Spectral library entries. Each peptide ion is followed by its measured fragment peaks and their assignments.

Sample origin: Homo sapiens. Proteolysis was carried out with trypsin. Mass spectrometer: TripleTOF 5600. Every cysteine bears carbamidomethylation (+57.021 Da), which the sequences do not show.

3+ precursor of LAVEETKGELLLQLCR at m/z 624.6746
86.092 78
120.074 21
129.097 12
157.126 15
175.111 10
185.122 41
199.173 50
201.120 17
227.168 25
229.113 36
242.146 12
335.145 14 y2
342.202 21
376.223 12
448.224 29
529.291 12
551.291 23
576.287 63 y4
576.309 27
589.346 31
600.360 11
601.390 10
615.362 11 y10^2
642.366 10
659.410 22
665.879 14 y11^2
680.342 28
680.362 10
689.377 65 y5
690.401 13
774.448 25
775.416 11
779.460 13
785.939 11
787.393 13
793.412 19
794.931 26 y13^2
802.448 25 y6
802.491 27
844.460 60 y14^2
844.976 10
879.966 12 y15^2
906.478 15
915.537 15 y7
915.567 12
953.469 12
957.491 19 b9
977.563 11
1020.495 15
1020.630 17
1021.515 100
1021.547 32
1021.570 19
1044.596 16 y8
1070.593 21 b10
1101.580 21
1101.617 22 y9
1101.666 23
1102.603 12
1102.643 12
1134.588 13
1135.623 14
1183.659 20 b11
Assignment confidence: 0.99